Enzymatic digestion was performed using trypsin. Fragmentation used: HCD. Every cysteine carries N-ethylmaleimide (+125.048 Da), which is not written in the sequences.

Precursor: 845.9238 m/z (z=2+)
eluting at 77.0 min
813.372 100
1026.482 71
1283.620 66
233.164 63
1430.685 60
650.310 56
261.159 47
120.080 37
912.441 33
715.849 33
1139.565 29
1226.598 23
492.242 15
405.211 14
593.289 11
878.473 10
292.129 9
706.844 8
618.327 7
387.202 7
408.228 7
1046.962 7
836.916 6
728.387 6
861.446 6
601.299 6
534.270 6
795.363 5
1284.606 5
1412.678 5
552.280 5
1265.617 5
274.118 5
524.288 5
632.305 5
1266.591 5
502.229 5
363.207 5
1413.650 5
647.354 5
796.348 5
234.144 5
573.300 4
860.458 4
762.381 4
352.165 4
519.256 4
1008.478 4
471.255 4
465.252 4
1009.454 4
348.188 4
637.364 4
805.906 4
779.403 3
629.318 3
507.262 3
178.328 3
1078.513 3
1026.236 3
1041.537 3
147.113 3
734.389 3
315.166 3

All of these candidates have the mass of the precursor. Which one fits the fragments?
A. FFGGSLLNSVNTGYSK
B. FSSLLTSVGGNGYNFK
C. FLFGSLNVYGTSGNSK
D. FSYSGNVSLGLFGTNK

The answer is C, FLFGSLNVYGTSGNSK.

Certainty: very strong, 99%
Peak identities: y(1) 147.113; y(2) 234.144; y(3) 348.188; y(4) 405.211; y(5) 492.242; y(6) 593.289; y(7) 650.310; y(8) 813.372; y(9) 912.441; y(10) 1026.482; y(11) 1139.565; y(12) 1226.598; y(13) 1283.620; y(14) 1430.685; y(14)++ 715.849; b(2) 261.159; b(3) 408.228; b(4) 465.252; b(5) 552.280; b(7) 779.403; b(8) 878.473; b(9) 1041.537; y(4)-H2O 387.202; y(7)-H2O 632.305; y(8)-H2O 795.363; y(8)-NH3 796.348; y(10)-H2O 1008.478; y(10)-NH3 1009.454; y(13)-H2O 1265.617; y(13)-NH3 1266.591; y(14)-H2O 1412.678; y(14)-NH3 1413.650; y(14)-H2O++ 706.844; b(5)-H2O 534.270; b(6)-H2O 647.354; b(7)-NH3 762.381; b(8)-H2O 860.458; b(8)-NH3 861.446; a(2) 233.164; a(5) 524.288; prec-H2O++ 836.916; int. FGS-H2O 274.118; int. FGS 292.129; int. SLN 315.166; Imm-F 120.080